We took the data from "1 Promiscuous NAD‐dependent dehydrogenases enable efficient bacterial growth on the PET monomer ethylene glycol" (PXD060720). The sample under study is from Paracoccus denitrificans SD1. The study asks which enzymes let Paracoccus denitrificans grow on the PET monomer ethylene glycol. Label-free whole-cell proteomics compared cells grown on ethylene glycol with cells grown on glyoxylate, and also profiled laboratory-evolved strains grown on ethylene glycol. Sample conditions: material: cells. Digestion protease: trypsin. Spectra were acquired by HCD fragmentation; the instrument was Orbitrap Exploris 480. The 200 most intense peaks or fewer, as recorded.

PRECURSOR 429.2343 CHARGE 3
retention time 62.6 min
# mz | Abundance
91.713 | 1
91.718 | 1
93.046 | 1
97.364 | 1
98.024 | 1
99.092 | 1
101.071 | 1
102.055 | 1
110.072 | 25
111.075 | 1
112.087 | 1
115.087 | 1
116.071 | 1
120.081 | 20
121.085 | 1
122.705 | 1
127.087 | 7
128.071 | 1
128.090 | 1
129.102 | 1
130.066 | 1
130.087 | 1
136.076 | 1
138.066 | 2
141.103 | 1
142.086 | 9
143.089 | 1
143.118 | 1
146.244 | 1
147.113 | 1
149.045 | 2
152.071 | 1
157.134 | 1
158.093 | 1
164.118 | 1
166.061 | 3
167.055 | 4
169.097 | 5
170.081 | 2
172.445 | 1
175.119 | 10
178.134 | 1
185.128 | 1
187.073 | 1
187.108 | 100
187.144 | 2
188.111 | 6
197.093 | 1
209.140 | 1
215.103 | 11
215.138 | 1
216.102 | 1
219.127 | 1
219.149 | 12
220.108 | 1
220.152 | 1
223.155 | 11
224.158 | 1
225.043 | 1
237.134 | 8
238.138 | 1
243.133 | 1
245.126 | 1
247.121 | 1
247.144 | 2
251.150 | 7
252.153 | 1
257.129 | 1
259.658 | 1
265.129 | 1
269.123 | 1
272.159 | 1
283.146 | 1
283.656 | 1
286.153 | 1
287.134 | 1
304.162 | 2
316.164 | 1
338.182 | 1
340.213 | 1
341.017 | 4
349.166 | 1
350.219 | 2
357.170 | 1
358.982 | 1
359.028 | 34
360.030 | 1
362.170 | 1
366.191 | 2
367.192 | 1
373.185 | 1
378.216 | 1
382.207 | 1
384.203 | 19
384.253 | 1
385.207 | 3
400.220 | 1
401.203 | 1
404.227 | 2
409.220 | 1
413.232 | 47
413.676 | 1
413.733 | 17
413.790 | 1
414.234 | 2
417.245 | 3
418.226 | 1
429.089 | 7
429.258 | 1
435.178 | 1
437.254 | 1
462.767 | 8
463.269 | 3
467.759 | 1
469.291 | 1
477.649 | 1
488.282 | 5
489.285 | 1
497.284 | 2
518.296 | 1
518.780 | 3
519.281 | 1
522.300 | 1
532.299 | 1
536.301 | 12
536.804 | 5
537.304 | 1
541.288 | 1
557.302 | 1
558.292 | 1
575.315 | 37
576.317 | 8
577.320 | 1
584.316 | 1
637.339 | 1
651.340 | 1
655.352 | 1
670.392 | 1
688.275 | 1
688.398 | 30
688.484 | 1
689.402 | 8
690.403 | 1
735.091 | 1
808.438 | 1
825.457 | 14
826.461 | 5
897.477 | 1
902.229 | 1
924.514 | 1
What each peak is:
m/z 187.108: a2
m/z 413.232: y7^2+
m/z 575.315: y5
m/z 688.398: y6
m/z 110.072: Imm-H
m/z 120.081: Imm-F
m/z 384.203: int(FVH)
m/z 413.733: y7^2+ 13C
m/z 825.457: y7
m/z 536.301: y9^2+
m/z 219.149: int(VF-28)
m/z 215.103: b2
m/z 223.155: int(HI-28)
m/z 175.119: y1
m/z 689.402: y6 13C
m/z 237.134: int(VH)
m/z 576.317: y5 13C
m/z 462.767: y8^2+
m/z 251.150: int(HI)
m/z 188.111: a2 13C
m/z 488.282: y4
m/z 536.804: y9^2+ 13C
m/z 826.461: y7 13C
m/z 385.207: int(FVH) 13C
m/z 417.245: y3
m/z 463.269: y8^2+ 13C
m/z 304.162: y2
m/z 414.234: y7^2+ 13C2
m/z 350.219: int(VHI)
m/z 497.284: int(FVHI)
m/z 247.144: int(VF)
m/z 404.227: y7-18^2+
m/z 121.085: Imm-F 13C
m/z 287.134: y2-17
m/z 209.140: int(VH-28)
m/z 220.152: int(VF-28) 13C
m/z 158.093: y1-17
m/z 252.153: int(HI) 13C
m/z 558.292: y5-17
m/z 111.075: Imm-H 13C
m/z 670.392: y6-18
m/z 224.158: int(HI-28) 13C
m/z 215.138: int(LE-28)
m/z 102.055: Imm-E
m/z 557.302: y5-18
m/z 112.087: Imm-R-17
m/z 537.304: y9^2+ 13C2
m/z 489.285: y4 13C
m/z 185.128: int(AL)
m/z 690.403: y6 13C2
m/z 338.182: int(HIS)
m/z 238.138: int(VH) 13C
m/z 157.134: int(AL-28)
m/z 400.220: y3-17
m/z 362.170: b3
m/z 272.159: int(ISA)
m/z 409.220: int(HISA)
m/z 808.438: y7-17
m/z 401.203: int(SALE)
m/z 197.093: b2-18
m/z 286.153: y2-18
m/z 577.320: y5 13C2
m/z 243.133: int(LE)
m/z 437.254: int(VHIS)
Peptide call: DVFVHISALER
Est. probability: 99%
Calculated mass: 1284.6826 Da
Error: -1.2 ppm
Explained intensity: 79%
Bond coverage: 9 of 10
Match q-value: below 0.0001
Organism: Paracoccus denitrificans
Observed mass: 1284.681 Da